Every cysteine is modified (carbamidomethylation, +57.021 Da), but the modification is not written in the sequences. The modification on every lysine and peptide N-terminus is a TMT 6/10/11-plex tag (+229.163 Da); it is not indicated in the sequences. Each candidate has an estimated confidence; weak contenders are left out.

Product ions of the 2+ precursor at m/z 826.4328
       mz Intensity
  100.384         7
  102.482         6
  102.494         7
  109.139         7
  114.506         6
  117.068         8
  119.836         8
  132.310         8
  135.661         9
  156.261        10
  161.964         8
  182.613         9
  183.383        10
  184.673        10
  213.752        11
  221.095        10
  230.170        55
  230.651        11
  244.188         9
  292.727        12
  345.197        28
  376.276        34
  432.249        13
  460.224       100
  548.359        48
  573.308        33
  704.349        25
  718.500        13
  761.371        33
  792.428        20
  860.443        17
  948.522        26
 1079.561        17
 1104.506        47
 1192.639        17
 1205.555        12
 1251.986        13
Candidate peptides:
#1 DDLMGVEDTAK - 0.99
Modified residues: only the fixed ones
Mass error: -1.8 ppm
Bonds covered: 9 of 10
Measured neutral mass: 1650.851 Da
Identified fragments:
y1: 376.276
y3: 548.359
y5: 792.428
y7: 948.522
y8: 1079.561
y9: 1192.639
b1: 345.197
b2: 460.224
b3: 573.308
b4: 704.349
b5: 761.371
b6: 860.443
b8: 1104.506
b9: 1205.555
whole tag: 230.170

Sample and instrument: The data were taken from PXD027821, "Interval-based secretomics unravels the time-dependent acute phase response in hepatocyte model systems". organism=Homo sapiens. Recorded for this sample: material: secretome (cell culture supernatant). Proteins were digested with trypsin. Analysis was carried out on Q Exactive.